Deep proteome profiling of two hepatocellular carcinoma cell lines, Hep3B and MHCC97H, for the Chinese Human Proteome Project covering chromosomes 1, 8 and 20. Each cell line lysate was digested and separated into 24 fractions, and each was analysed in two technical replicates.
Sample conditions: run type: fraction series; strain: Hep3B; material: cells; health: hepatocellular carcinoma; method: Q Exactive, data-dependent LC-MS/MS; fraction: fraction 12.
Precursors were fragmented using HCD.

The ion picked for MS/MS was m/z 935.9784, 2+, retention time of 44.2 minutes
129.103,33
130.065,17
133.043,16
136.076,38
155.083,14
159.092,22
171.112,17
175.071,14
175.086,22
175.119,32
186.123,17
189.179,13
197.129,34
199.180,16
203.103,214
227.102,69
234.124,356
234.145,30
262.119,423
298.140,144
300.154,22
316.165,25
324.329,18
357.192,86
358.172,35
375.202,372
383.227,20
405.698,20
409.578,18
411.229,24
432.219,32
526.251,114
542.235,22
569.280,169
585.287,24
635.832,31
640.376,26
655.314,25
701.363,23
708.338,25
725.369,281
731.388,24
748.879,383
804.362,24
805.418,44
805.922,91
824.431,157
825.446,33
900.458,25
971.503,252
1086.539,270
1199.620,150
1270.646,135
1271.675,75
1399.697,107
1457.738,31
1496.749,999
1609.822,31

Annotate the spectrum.
y13	1496.749
b2	262.119
y13^2	748.879
b3	375.202
a2	234.124
y6	725.369
y9	1086.539
y8	971.503
y4	569.280
y7	824.431
y10	1199.620
internal-PEA	298.140
y11	1270.646
internal-PEALD	526.251
y12	1399.697
b3-H2O	357.192
internal-PE	227.102
y14^2	805.418
b3-NH3	358.172
y1	175.119
y3	432.219
y11^2	635.832
y14	1609.822
b6-NH3	655.314
y6-NH3	708.338
b8	900.458
internal-ALD	300.154

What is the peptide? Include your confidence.
- NFLPEALDFVGVHQER | almost certain, 99%